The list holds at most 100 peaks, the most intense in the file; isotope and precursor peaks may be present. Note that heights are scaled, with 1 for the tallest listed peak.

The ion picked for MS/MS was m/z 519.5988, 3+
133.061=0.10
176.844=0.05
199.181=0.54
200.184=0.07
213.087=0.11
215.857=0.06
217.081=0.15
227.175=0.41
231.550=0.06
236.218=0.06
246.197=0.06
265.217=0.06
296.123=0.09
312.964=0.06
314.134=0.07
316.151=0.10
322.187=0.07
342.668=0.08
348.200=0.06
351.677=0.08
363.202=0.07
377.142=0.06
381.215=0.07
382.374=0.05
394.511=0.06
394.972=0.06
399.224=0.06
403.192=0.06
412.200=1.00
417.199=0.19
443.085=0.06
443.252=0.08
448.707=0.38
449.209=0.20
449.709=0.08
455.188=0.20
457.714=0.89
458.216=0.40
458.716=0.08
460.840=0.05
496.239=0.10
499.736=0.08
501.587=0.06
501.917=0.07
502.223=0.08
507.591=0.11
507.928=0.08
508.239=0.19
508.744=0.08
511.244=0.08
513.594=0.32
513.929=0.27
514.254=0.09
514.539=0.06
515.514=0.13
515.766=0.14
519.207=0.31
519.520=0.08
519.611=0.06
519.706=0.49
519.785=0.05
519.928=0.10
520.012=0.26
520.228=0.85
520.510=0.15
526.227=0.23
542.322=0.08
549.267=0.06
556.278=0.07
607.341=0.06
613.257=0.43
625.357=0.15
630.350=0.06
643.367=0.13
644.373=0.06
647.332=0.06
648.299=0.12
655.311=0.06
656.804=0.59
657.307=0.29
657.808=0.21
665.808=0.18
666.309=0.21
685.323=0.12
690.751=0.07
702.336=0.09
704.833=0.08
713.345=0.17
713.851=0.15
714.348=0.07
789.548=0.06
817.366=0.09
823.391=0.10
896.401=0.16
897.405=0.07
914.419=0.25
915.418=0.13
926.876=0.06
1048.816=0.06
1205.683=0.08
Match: ILSEVTPDQSKPEN
Certainty: 0.99
Other contenders: none found
Modifications: none | Monoisotopic mass: 1555.7730 Da | Mass error: +1.0 ppm | Cleavages seen: 7 of 13 | Measured neutral mass: 1555.775 Da | Order not shown by the fragments: S3-E4, Q9-E13
Interpreted peaks:
133.061	y1
702.336	y6
351.677	y6^2+
817.366	y7
914.419	y8
457.714	y8^2+
508.239	y9^2+
665.808	y12^2+
227.175	b2
443.252	b4
542.322	b5
643.367	b6
556.278	y5-H2O
685.323	y6-NH3
342.668	y6-H2O^2+
896.401	y8-H2O
448.707	y8-H2O^2+
549.267	y10-NH3^2+
656.804	y12-H2O^2+
713.345	y13-H2O^2+
625.357	b6-H2O
199.181	a2
513.594	parent-H2O^3+
213.087	int. PD
217.081	int. SE
296.123	int. TPD-H2O
314.134	int. TPD
316.151	int. SEV
417.199	int. SEVT
200.184	a2 iso1
449.209	y8-H2O^2+ iso1
449.709	y8-H2O^2+ iso2
458.216	y8^2+ iso1
458.716	y8^2+ iso2
508.744	y9^2+ iso1
513.929	parent-H2O^3+ iso1
644.373	b6 iso1
657.307	y12-H2O^2+ iso1
657.808	y12-H2O^2+ iso2
666.309	y12^2+ iso1
713.851	y13-H2O^2+ iso1
714.348	y13-H2O^2+ iso2
897.405	y8-H2O iso1
915.418	y8 iso1

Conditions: Recorded for this sample: run type: standard. The spectra were recorded with HCD fragmentation. The peptides are synthetic standards.